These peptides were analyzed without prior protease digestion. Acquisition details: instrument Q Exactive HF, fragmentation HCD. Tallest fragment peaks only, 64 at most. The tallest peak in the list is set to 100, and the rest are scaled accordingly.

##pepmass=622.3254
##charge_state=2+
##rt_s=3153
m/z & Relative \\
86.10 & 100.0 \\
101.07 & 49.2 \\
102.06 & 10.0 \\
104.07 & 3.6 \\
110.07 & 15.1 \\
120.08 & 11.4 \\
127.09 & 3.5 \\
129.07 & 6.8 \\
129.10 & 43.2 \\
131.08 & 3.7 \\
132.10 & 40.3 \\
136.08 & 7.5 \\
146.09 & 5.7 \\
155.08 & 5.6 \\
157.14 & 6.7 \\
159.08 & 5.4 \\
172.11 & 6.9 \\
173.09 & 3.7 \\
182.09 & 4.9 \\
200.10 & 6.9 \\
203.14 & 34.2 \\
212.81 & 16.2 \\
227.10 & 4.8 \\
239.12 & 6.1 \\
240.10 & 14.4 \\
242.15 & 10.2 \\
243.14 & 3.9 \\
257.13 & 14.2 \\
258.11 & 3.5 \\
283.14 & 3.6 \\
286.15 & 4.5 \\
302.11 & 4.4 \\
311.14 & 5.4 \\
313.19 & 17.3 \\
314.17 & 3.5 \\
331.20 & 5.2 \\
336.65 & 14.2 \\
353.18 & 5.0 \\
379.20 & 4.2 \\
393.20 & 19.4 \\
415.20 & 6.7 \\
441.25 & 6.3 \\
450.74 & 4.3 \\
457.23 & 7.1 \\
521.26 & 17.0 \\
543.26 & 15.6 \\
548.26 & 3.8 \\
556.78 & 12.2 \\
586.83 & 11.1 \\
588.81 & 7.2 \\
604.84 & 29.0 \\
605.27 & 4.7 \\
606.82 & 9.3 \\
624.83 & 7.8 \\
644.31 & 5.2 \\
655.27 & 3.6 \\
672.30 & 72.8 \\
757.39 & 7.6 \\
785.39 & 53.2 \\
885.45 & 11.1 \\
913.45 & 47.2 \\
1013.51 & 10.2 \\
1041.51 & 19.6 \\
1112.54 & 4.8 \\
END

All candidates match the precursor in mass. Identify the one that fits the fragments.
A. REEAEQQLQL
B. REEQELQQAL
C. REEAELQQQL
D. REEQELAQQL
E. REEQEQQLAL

The answer is B, REEQELQQAL. How many b and y ions match? 5 for A, 16 for B, 5 for C, 10 for D and 11 for E.

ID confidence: firm
Fragment annotation:
y(1)+: 132.10
y(2)+: 203.14
y(3)+: 331.20
b(2)+: 286.15
b(3)+: 415.20
b(4)+: 543.26
b(5)+: 672.30
b(5)++: 336.65
b(6)+: 785.39
b(6)++: 393.20
b(7)+: 913.45
b(7)++: 457.23
b(8)+: 1041.51
b(8)++: 521.26
b(9)+: 1112.54
b(9)++: 556.78
y(3)-H2O+: 313.19
y(3)-NH3+: 314.17
y(4)-H2O+: 441.25
b(5)-NH3+: 655.27
b(9)-NH3++: 548.26
a(5)+: 644.31
a(6)+: 757.39
a(7)+: 885.45
a(8)+: 1013.51
int. QA-CO: 172.11
int. QA: 200.10
int. EQ-H2O: 240.10
int. LQ: 242.15
int. EL: 243.14
int. QQ: 257.13
int. EQ: 258.11
imm(L/I): 86.10
imm(Q): 101.07
imm(E): 102.06